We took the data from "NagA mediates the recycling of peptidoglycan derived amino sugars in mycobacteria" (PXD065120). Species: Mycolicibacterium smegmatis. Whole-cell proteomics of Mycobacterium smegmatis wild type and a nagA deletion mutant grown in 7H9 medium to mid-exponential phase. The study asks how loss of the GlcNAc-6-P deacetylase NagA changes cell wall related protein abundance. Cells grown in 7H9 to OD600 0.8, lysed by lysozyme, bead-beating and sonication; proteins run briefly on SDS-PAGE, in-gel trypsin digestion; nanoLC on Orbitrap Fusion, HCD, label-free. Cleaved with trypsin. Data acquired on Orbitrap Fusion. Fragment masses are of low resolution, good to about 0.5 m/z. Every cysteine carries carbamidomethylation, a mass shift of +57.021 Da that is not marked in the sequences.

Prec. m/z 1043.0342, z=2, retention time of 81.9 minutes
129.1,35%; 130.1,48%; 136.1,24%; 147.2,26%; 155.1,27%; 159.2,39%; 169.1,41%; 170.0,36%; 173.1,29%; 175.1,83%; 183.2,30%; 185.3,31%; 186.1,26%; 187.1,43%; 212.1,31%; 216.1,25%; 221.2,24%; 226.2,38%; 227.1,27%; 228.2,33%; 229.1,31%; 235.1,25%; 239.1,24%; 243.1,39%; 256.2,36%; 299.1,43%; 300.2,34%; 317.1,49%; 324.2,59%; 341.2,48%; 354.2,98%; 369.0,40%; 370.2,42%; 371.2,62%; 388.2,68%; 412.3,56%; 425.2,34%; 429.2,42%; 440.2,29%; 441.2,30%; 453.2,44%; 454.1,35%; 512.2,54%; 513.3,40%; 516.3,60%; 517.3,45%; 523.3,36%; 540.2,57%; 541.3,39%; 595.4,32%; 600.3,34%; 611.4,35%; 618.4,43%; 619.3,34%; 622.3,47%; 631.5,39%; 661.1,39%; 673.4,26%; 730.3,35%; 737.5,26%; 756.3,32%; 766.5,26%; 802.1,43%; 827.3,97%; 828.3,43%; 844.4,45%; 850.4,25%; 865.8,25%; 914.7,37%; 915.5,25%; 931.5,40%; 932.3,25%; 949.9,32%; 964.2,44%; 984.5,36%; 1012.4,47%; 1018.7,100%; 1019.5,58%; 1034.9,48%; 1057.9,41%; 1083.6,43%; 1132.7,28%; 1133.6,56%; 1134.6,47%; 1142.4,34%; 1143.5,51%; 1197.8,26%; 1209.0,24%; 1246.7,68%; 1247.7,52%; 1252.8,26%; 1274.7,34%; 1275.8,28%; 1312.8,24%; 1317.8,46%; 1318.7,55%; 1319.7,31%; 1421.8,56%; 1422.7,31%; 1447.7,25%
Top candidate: ASQTFEPAGLAGQPVDEVLR (prob. 99%)
Mods: none
Elemental formula: C91H145N25O31
Calculated monoisotopic mass: 2084.0538 Da
Precursor mass error: +0.0 ppm
Backbone bonds with an ion: 10 of 19
Observed mass: 2084.054 Da
Order not shown by the fragments: A1-S2, Q3-T4, F5-E6, P7-L10, G12-Q13, E17-L19
Ion assignments: b2 = 159.2, y1 = 175.1, b4 = 388.2, y4 = 516.3, y5 = 631.5, y6 = 730.3, y7 = 827.3, y7 M+1 = 828.3, y18^2 = 964.2, y9 = 1012.4, y10 = 1083.6, y14 = 1421.8, y14 M+1 = 1422.7